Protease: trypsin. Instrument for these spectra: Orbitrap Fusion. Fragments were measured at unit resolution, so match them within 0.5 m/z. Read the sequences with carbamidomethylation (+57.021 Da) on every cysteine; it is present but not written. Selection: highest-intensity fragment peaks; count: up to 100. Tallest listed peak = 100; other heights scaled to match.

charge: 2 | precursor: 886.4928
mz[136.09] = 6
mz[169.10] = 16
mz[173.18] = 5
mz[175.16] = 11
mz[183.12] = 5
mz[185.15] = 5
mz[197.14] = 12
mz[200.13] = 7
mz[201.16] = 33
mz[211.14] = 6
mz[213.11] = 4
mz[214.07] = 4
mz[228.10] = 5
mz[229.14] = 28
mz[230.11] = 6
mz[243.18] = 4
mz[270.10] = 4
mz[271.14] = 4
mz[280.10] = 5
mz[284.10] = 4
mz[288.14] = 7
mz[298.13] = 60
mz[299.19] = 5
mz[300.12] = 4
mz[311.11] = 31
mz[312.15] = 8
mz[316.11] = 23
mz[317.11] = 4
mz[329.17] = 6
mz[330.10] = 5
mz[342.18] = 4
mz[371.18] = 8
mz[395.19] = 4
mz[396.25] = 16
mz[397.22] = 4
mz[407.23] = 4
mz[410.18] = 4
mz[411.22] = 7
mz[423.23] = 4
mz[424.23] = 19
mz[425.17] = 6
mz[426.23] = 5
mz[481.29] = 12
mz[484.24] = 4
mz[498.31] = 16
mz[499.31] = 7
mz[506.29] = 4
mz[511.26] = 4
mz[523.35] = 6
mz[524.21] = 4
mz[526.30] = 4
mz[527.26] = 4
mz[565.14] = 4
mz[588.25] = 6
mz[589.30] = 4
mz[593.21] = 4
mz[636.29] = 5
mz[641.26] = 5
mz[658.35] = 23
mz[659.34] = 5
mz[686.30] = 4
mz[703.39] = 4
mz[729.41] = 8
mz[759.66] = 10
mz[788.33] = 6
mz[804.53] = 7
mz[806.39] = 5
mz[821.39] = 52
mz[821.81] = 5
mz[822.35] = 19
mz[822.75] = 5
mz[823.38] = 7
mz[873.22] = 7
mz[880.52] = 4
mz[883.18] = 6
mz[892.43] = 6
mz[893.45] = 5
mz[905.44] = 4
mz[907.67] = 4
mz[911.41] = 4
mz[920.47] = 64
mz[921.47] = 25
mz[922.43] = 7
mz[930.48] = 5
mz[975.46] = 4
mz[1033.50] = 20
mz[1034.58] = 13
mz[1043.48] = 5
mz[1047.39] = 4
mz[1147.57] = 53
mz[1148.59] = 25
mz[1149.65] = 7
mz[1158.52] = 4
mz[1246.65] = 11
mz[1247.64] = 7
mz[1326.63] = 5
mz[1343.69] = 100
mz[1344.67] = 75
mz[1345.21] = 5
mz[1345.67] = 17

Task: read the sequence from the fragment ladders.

The precursor appears at m/z 886.4928 with charge 2+; its neutral mass is 1770.971 Da.

y series (read from the C-terminus; start 19.018, water plus a proton):
y1 175.16: +156.14 = R
y? 498.31: +323.15 = a gap that fits C(+57.02) + Y, or H + W (order open)
y? 658.35: +160.04 = C(+57.02)
y? 821.39: +163.04 = Y
y? 920.47: +99.08 = V
y? 1033.50: +113.03 = L/I
y? 1147.57: +114.07 = N
y? 1246.65: +99.08 = V
y? 1343.69: +97.04 = P
How far from the last y ion to MH+? 428.29 = a gap of unknown composition

The b ladder begins at 1.007 (a proton) and is read from the N-terminus:
b2 229.14: +228.13 = a gap that fits D + L/I, or E + V, or M + P, or N + N (order open)
b3 316.11: +86.97 = S
b5 526.30: +210.19 = a gap that fits L/I + P (order open)

Between the cleavages of b 316.11 and y 1343.69, by the precursor mass: 113.19 = L/I

Putting the steps together: [228.13 Da]SLPVNLVYC[323.15 Da]R. This is not a full sequence. L is written for L/I.

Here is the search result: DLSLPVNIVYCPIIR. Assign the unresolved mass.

228.13 Da is DL, whose residues add up to 228.111.
323.15 Da is PII, whose residues add up to 323.221.
The whole peptide comes to 1770.970 Da, against 1770.971 measured.

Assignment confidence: 99%
What each peak is:
- y11, 1343.69
- y11+i, 1344.67
- y7, 920.47
- b3-H2O, 298.13
- y9, 1147.57
- y6, 821.39
- a2, 201.16
- b2, 229.14
- y9+i, 1148.59
- y7+i, 921.47
- y5, 658.35
- b3, 316.11
- y8, 1033.50
- y4, 498.31
- y8+i, 1034.58
- y4-NH3, 481.29
- y10, 1246.65
- y1, 175.16
- y12²⁺, 729.41
- b4-H2O, 411.22
- y4+i, 499.31
- y10+i, 1247.64
- Imm-Y, 136.09
- b2-H2O, 211.14
- y5+i, 659.34
- b5, 526.30